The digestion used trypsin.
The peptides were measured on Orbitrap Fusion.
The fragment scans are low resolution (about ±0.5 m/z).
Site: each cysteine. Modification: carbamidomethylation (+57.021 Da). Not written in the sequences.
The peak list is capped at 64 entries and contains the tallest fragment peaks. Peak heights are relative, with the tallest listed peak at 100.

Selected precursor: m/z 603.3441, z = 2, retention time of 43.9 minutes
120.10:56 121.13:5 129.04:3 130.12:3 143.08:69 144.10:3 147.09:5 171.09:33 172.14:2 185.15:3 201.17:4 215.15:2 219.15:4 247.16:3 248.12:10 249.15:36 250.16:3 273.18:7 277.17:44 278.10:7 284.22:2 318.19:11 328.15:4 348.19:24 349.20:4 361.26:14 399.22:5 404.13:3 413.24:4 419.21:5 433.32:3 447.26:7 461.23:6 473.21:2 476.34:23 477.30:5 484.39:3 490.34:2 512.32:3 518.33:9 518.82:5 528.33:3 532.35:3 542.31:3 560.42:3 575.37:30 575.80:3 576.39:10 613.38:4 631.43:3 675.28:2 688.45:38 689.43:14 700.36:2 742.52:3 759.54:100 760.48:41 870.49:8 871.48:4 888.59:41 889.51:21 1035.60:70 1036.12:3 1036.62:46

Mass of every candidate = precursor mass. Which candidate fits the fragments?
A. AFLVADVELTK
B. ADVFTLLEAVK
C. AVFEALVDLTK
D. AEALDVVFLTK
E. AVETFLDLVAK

C - AVFEALVDLTK. Ion matches (b and y): 5 for A, 5 for B, 14 for C, 4 for D and 6 for E.

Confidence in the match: 0.99
Interpreted peaks: {"759.54": "y7", "1035.60": "y9", "143.08": "a2", "120.10": "imm F", "888.59": "y8", "760.48": "y7 iso1", "688.45": "y6", "171.09": "b2", "575.37": "y5", "476.34": "y4", "889.51": "y8 iso1", "361.26": "y3", "689.43": "y6 iso1", "318.19": "b3", "248.12": "y2", "518.33": "b5", "870.49": "y8-18", "447.26": "b4", "147.09": "y1", "419.21": "a4", "477.30": "y4 iso1", "613.38": "b6-18", "631.43": "b6", "130.12": "y1-17", "742.52": "y7-17", "129.04": "y1-18", "490.34": "a5"}